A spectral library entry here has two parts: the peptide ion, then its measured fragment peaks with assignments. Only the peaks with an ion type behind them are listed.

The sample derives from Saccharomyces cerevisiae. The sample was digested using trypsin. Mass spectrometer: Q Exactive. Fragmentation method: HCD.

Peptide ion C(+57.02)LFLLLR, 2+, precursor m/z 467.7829
(86.10 12) [imm. L/I]
(120.08 11) [imm. F]
(133.04 16) [a1]
(175.12 12) [y1]
(199.18 1) [internal LL-CO]
(227.18 2) [internal LL]
(233.16 4) [internal LF-CO]
(246.13 100) [a2]
(256.11 2) [b2-H2O]
(261.16 4) [internal LF]
(271.18 3) [y2-NH3]
(274.12 25) [b2]
(288.20 9) [y2]
(384.26 2) [y3-NH3]
(401.29 17) [y3]
(421.19 11) [b3]
(458.77 5) [parent-H2O++]
(514.37 33) [y4]
(661.44 95) [y5]
(774.52 8) [y6]
How sure: 99%

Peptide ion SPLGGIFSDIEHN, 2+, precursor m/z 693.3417
(110.07 38) [imm. H]
(120.08 10) [imm. F]
(143.12 3) [internal LG-CO]
(157.10 59) [a2]
(171.11 4) [internal LG]
(183.15 18) [internal PL-CO]
(185.09 77) [b2]
(201.12 6) [internal DI-CO]
(211.14 12) [internal PL]
(228.13 7) [internal LGG]
(229.12 4) [internal DI]
(249.10 5) [internal EH-H2O]
(253.09 4) [y2-NH3]
(267.11 4) [internal EH]
(268.17 5) [internal PLG]
(270.12 44) [y2]
(280.17 21) [b3-H2O]
(298.18 29) [b3]
(325.19 8) [internal PLGG]
(355.20 20) [b4]
(381.15 5) [y3-H2O]
(384.23 5) [a5]
(394.21 8) [b5-H2O]
(399.16 17) [y3]
(412.22 20) [b5]
(438.27 6) [internal PLGGI]
(497.31 29) [a6]
(507.29 7) [b6-H2O]
(512.25 13) [y4]
(525.30 22) [b6]
(627.27 11) [y5]
(649.82 26) [y12++]
(672.37 5) [b7]
(684.33 6) [parent-H2O++]
(684.83 9) [parent-H2O++ 13C]
(714.31 29) [y6]
(843.36 5) [y7-H2O]
(844.35 6) [y7-NH3]
(861.37 72) [y7]
(874.43 5) [b9]
(956.45 16) [y8-H2O]
(974.46 18) [y8]
(987.52 5) [b10]
(1031.48 30) [y9]
(1088.50 100) [y10]
(1116.56 11) [b11]
(1184.56 4) [y11-NH3]
(1201.58 33) [y11]
How sure: 99%

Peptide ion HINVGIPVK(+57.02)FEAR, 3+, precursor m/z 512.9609
(110.07 55) [imm. H]
(120.08 100) [imm. F]
(169.13 15) [internal PV-CO]
(175.12 13) [y1]
(186.12 35) [internal NV-CO]
(197.13 9) [internal PV]
(214.12 22) [internal NV]
(223.16 48) [a2]
(246.16 33) [y2]
(251.15 35) [b2]
(271.14 17) [internal NVG]
(354.20 14) [y5++]
(365.19 8) [b3]
(384.22 8) [internal INVG]
(452.26 98) [y7++]
(464.26 8) [b4]
(521.28 69) [b5]
(522.27 45) [y4]
(606.37 13) [a6]
(634.37 65) [b6]
(643.86 8) [y11++]
(707.38 38) [y5]
(806.45 20) [y6]
(903.51 99) [y7]
(1073.62 11) [y9]
How sure: 90%

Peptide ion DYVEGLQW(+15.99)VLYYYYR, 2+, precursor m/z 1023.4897
(175.12 15) [y1]
(187.07 7) [internal EG]
(201.12 6) [internal VE-CO]
(229.12 17) [internal VE]
(242.15 7) [internal LQ]
(251.10 60) [a2]
(279.10 100) [b2]
(282.15 9) [internal EGL-H2O]
(286.14 27) [internal VEG]
(299.17 8) [internal GLQ]
(300.16 8) [internal EGL]
(338.18 14) [y2]
(378.17 40) [b3]
(392.19 5) [internal YVE]
(399.22 6) [internal VEGL]
(428.21 11) [internal EGLQ]
(501.25 34) [y3]
(507.21 14) [b4]
(536.24 6) [a5]
(546.22 5) [b5-H2O]
(564.23 29) [b5]
(649.32 25) [a6]
(659.30 7) [b6-H2O]
(664.31 40) [y4]
(677.32 38) [b6]
(777.38 7) [a7]
(805.37 10) [b7]
(827.37 47) [y5]
(940.46 50) [y6]
(1039.53 31) [y7]
(1241.60 53) [y8]
(1369.66 41) [y9]
(1482.74 11) [y10]
(1539.76 51) [y11]
(1650.79 5) [y12-H2O]
(1668.82 34) [y12]
How sure: 90%